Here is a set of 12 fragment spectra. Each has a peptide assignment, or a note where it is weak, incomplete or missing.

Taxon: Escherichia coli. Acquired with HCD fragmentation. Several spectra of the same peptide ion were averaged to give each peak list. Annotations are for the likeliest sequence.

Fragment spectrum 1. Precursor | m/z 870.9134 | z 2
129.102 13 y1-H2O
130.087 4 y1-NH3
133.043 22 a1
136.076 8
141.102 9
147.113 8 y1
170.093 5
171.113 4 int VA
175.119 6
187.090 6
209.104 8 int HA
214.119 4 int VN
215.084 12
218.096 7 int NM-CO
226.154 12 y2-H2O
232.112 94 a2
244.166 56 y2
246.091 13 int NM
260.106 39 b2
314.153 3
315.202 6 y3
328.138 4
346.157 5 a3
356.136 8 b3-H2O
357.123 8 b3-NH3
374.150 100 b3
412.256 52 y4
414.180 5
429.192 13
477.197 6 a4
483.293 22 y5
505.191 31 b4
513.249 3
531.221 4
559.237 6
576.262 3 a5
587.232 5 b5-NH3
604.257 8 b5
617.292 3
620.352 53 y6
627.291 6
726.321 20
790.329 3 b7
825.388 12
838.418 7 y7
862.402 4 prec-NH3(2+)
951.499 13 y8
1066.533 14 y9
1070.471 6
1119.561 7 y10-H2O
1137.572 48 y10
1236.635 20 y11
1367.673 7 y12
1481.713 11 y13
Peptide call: C(cam)VNMVADLW(diox)HAPAPK
Confidence: 0.99

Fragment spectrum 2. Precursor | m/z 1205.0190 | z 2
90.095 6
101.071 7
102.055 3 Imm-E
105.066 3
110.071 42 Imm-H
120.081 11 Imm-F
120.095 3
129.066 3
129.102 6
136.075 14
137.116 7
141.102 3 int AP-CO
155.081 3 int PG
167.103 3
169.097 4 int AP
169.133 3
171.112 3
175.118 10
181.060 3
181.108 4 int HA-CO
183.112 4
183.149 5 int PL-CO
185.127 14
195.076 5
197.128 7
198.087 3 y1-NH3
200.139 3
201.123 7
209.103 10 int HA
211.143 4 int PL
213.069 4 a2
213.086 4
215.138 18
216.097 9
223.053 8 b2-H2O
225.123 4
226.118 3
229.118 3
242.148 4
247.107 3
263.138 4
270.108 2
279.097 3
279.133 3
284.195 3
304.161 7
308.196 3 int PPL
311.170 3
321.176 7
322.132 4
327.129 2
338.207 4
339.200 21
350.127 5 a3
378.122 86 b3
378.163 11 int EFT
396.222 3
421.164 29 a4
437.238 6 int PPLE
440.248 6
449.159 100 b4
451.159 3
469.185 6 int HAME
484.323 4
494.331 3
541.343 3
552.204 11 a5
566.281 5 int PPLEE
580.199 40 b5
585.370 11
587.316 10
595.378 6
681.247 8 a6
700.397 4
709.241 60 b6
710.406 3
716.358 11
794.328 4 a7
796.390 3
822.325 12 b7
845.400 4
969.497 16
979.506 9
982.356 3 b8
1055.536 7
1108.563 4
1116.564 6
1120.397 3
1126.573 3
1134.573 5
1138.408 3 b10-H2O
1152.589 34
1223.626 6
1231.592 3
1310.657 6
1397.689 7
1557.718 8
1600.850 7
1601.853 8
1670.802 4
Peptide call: C(pyrocam)PHAMEIC(cam)SSAPPLEEFTPGR(pyrocam)
Confidence: 0.90
Source protein: Oligopeptide transport ATP-binding protein OppD (oppD, P76027)

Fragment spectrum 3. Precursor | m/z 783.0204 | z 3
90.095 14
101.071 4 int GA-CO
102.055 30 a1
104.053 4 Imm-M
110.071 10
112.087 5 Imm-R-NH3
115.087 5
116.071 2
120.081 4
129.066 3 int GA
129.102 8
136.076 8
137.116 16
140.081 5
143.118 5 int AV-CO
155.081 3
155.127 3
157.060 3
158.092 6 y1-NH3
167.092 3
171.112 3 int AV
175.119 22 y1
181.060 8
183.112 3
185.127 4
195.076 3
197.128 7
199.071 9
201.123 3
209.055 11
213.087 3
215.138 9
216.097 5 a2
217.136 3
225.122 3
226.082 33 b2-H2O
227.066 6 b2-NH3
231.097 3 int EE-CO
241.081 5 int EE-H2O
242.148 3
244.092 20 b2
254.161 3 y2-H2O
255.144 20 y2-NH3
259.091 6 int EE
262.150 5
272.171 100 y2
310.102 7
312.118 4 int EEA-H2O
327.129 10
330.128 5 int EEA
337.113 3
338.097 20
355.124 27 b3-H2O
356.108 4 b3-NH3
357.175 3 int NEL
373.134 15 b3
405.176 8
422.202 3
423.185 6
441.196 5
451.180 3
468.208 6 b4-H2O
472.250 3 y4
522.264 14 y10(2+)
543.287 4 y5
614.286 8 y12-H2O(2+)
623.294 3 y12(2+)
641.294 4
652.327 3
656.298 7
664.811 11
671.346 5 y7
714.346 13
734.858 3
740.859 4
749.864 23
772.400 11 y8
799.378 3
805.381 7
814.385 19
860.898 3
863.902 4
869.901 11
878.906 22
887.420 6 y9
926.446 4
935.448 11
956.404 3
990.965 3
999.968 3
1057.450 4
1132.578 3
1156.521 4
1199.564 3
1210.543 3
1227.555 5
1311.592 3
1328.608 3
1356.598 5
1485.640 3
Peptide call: ENELEEAVM(cam)SDRDTGAAAEPR
Confidence: 0.85
Also possible: ENELE(cam)EAVMSDRDTGAAAEPR (prob. 0.05); ENELEE(cam)AVMSDRDTGAAAEPR (prob. 0.05)
Same sequence; the site is what is uncertain.
Source protein: Translation initiation factor IF-2 (infB, P0A705)

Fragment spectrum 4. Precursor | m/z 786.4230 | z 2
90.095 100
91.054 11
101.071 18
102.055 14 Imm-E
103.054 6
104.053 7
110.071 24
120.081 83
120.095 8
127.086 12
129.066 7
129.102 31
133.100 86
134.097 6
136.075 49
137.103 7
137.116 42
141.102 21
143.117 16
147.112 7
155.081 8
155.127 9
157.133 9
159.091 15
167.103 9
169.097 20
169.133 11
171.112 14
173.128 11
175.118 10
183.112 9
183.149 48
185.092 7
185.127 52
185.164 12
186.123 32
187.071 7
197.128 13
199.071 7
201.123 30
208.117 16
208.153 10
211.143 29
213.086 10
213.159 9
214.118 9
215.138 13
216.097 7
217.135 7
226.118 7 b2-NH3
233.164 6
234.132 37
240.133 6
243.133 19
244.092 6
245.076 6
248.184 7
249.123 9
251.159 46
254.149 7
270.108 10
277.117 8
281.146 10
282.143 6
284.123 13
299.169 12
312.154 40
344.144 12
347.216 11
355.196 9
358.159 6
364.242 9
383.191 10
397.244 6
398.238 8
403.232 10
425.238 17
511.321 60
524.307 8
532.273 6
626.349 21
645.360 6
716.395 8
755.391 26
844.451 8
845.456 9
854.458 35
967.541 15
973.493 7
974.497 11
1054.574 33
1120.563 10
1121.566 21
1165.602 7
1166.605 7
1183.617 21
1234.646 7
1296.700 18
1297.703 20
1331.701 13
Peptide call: AK(carb)LESLVEDLVNR(carb)
Confidence: 0.50
Also possible: ISELPHRAAHGEVR (prob. 0.10); (carb)-AKLESLVEDLVNR(carb) (prob. 0.05); something unlisted (prob. 0.35)

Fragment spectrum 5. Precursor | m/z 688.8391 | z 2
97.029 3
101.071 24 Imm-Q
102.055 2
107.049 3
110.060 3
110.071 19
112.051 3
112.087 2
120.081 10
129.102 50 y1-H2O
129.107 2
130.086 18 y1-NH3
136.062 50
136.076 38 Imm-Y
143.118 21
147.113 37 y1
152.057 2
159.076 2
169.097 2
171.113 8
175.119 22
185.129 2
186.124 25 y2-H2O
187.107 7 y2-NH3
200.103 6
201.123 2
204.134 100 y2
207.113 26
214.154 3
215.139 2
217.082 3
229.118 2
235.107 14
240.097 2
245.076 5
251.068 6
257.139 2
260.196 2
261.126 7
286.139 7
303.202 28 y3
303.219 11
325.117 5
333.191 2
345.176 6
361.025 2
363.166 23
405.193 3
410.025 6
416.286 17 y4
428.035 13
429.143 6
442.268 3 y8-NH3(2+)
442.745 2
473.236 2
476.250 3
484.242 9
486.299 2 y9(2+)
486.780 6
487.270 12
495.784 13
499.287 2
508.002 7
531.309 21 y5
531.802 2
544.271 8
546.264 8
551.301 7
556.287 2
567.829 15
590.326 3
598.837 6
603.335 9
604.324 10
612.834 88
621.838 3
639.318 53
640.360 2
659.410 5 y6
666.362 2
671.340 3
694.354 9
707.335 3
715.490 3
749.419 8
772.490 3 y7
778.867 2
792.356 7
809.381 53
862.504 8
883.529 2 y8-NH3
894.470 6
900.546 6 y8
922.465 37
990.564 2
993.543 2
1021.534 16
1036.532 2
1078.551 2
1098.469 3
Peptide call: (hex)-Y(ph)AQIKDIVGK
Confidence: 0.99
Source protein: 5-methyltetrahydropteroyltriglutamate--homocysteine methyltransferase (metE, P25665)

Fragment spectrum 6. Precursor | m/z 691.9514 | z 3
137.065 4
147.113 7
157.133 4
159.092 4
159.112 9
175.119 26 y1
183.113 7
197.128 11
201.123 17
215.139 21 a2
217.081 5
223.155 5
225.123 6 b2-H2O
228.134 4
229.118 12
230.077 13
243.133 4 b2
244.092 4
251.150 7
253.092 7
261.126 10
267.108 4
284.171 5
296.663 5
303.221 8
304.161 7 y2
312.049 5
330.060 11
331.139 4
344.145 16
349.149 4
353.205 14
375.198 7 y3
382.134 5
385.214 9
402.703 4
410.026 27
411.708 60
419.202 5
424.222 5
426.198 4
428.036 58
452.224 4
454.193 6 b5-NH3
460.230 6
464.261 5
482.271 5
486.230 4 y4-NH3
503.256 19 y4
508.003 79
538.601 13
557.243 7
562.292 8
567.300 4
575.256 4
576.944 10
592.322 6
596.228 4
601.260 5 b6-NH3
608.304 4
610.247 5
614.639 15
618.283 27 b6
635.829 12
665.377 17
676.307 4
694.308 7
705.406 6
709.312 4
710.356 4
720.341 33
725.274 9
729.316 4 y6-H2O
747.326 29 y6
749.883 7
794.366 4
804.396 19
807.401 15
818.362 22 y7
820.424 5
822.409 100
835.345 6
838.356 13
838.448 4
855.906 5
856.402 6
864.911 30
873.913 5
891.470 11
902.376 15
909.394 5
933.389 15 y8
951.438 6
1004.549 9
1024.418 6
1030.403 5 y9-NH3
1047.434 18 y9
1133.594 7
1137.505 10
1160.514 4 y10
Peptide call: EIGNGFS(ph)ELNDAEDQAER
Confidence: 0.99
Source protein: Lysine--tRNA ligase, heat inducible (lysU, P0A8N5)

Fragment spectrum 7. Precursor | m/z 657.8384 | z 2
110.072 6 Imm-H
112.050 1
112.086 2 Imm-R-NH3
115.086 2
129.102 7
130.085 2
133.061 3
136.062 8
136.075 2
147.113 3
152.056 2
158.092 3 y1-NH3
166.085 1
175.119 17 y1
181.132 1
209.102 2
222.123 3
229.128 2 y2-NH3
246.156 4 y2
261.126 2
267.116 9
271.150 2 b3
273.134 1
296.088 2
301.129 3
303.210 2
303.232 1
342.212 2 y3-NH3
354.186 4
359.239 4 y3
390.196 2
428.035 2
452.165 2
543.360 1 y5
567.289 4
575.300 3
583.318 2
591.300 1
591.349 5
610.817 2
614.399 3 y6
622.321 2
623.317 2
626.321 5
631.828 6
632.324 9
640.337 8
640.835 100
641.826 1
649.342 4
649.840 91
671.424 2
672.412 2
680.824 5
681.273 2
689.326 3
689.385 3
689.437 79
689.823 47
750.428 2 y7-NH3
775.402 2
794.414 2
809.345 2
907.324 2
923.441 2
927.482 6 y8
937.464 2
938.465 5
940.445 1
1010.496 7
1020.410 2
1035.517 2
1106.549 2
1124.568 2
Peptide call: GGRT(ox)C(cam)H(ox)AAIIAR
Confidence: 0.90
Source protein: Phosphoenolpyruvate synthase (ppsA, P23538)

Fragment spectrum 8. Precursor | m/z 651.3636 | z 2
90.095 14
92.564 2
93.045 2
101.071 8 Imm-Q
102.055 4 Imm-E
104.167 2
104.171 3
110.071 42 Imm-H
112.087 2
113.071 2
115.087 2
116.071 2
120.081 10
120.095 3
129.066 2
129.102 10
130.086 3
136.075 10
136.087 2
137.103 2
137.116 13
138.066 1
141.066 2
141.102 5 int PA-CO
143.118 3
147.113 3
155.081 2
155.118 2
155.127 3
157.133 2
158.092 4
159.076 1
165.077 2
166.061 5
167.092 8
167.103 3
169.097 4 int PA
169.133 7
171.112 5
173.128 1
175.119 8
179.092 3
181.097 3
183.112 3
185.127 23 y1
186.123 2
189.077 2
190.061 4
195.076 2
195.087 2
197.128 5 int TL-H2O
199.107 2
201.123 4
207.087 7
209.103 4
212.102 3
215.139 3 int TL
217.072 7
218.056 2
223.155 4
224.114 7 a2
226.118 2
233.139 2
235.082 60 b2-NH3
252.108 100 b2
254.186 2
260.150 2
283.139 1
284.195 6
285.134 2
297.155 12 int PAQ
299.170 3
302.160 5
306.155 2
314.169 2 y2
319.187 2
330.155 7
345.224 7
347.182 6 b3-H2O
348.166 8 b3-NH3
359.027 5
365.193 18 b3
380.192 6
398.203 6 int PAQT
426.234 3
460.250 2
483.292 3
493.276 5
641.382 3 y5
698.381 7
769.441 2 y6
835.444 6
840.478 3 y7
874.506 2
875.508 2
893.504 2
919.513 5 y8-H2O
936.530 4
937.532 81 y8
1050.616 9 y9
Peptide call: NHIPAQTLIER(+10)
Confidence: 0.99
Source protein: Bifunctional protein TrpGD (trpGD, P00904)

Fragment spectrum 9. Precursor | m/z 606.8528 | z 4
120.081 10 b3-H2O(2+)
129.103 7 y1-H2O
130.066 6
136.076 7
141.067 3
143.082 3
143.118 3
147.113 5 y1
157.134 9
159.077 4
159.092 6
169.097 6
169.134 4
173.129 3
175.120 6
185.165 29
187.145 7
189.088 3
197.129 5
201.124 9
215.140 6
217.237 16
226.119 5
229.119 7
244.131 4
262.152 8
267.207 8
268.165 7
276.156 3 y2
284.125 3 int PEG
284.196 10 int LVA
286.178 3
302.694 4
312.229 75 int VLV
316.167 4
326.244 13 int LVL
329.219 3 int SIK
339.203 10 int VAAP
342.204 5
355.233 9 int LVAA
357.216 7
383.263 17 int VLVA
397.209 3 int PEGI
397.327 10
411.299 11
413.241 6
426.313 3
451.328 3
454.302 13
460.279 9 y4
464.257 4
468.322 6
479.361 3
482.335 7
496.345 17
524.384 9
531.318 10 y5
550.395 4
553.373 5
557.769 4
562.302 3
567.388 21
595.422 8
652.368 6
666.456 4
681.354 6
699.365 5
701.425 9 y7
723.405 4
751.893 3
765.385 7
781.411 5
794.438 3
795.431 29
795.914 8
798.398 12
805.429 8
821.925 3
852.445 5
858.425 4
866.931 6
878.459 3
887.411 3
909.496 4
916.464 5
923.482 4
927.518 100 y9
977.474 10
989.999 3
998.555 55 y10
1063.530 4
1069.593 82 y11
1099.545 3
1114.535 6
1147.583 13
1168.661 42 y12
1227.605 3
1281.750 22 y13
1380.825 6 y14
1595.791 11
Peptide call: KAGC(cam)SSIKVLVLVAAPEGIAALEK
Confidence: 0.99
Source protein: Uracil phosphoribosyltransferase (upp, P0A8F0)

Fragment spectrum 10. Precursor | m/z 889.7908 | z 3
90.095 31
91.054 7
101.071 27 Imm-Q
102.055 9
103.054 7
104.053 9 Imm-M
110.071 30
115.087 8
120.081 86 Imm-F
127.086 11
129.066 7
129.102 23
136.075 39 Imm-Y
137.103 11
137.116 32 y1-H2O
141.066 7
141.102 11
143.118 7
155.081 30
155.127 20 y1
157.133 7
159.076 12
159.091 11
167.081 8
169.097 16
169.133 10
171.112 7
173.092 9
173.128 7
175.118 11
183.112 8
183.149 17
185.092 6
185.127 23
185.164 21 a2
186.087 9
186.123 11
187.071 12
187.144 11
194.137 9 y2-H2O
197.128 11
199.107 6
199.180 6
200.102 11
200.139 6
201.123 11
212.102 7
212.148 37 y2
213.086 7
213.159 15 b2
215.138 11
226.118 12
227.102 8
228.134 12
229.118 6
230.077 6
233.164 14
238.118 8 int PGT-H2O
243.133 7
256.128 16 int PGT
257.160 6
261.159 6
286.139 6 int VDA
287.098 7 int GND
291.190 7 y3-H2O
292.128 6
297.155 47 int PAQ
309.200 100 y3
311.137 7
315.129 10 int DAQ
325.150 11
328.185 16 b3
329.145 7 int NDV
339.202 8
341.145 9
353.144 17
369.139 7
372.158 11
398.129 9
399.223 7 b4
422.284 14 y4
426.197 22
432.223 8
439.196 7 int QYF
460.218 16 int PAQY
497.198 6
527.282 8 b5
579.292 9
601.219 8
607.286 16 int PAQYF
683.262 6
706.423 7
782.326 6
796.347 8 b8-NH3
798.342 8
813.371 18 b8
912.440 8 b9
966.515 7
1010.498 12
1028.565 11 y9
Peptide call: IVDAQGNDVLIPGTDMPAQYFLPGK(+8)
Confidence: 0.90
Source protein: DNA-directed RNA polymerase subunit beta' (rpoC, P0A8T7)

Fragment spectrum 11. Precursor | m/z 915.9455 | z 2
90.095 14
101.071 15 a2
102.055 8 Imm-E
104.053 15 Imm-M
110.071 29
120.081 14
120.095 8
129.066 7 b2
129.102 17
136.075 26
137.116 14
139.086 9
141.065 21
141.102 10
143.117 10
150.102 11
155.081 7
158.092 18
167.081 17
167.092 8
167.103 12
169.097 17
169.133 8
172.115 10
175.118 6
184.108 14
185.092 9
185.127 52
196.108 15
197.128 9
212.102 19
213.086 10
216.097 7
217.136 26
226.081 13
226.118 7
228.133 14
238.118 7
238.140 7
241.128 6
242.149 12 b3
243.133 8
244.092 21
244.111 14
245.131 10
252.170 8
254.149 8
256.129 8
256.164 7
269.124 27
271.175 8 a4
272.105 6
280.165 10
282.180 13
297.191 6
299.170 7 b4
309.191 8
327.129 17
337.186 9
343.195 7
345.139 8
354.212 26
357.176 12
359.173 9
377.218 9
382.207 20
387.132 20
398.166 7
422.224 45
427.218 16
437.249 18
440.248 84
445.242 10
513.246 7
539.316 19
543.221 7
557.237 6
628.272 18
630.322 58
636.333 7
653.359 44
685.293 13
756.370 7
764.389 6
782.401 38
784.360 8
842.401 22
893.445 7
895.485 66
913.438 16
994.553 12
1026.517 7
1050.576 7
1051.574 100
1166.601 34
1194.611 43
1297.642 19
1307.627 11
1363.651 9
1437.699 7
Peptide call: AGLGMM(cam)DGVLENVPSAR(cam)
Confidence: 0.45
Also possible: AGLGM(cam)MDGVLENVPSAR(cam) (prob. 0.15); something unlisted (prob. 0.40)
Same sequence; the site is what is uncertain.

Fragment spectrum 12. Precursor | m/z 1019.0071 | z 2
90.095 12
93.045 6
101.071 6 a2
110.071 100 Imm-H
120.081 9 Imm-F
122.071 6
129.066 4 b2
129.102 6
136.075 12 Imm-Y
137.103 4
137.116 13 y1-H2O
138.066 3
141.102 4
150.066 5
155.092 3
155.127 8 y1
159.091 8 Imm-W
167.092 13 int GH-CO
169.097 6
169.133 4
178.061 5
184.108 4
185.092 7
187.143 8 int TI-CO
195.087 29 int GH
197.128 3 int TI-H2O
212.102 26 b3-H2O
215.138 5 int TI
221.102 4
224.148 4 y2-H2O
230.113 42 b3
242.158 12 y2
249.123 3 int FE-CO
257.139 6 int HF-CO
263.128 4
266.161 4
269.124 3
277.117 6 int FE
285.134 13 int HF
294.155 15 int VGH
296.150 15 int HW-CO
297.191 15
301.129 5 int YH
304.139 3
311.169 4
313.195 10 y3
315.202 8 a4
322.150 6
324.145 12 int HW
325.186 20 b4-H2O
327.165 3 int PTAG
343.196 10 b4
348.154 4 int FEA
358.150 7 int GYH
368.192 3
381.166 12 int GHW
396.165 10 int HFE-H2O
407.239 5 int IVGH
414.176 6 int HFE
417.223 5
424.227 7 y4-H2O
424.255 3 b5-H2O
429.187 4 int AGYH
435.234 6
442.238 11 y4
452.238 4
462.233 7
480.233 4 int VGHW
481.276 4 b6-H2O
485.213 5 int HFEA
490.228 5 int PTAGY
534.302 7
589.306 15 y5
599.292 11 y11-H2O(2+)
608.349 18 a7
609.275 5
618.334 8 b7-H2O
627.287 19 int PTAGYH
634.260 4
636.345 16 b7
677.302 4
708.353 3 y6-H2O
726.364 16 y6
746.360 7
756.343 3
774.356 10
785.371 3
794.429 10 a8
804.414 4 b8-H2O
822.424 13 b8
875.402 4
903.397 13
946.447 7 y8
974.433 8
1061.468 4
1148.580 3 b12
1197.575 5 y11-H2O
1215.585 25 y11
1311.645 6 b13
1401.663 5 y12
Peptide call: GATIVGHWPTAGYHFEASK(+8)
Confidence: 0.99
Source protein: Flavodoxin 1 (fldA, P61949)